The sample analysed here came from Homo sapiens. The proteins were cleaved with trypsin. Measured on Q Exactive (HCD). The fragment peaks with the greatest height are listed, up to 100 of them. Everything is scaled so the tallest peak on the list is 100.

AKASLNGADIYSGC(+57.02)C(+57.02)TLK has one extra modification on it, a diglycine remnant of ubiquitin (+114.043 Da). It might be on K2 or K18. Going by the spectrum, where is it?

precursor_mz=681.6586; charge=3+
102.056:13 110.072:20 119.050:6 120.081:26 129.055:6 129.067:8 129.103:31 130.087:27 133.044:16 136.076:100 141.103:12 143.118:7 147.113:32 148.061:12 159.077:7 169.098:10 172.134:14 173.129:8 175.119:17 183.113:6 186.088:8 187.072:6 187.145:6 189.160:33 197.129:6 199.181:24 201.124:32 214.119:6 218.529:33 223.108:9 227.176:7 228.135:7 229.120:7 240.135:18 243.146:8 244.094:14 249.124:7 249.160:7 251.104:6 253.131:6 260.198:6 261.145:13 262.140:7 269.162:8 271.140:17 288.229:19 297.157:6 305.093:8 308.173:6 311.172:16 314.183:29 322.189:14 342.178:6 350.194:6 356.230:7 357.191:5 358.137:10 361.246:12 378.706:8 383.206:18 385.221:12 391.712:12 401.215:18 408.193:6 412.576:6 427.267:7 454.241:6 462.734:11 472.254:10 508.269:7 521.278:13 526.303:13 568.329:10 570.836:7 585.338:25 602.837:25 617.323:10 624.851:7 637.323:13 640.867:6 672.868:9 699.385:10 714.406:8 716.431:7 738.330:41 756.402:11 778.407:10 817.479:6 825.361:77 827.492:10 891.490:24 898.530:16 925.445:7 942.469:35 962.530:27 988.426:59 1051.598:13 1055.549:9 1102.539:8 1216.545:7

It is K2, and not K18, that fits y6 at 738.330, y7 at 825.361 and y8 at 988.426. The modification is located at K2, i.e. AK(+114.04)ASLNGADIYSGC(+57.02)C(+57.02)TLK.

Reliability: firm
Peak assignments:
129.103,y1-H2O
130.087,y1-NH3
133.044,immonium C(cam)
136.076,immonium Y
147.113,y1
244.094,GAD internal
260.198,y2
261.145,y4++
297.157,b2-NH3
305.093,SGC(+57.02) internal
314.183,b2
350.194,b6++
358.137,NGAD internal
361.246,y3
378.706,b7++
383.206,K(+114.04)AS-H2O internal
385.221,b3
401.215,K(+114.04)AS internal
454.241,b4-H2O
462.734,b9-H2O++
472.254,b4
521.278,y4
585.338,b5
699.385,b6
738.330,y6
756.402,b7
825.361,y7
925.445,b9-NH3
942.469,b9
988.426,y8
1055.549,b10
1216.545,y10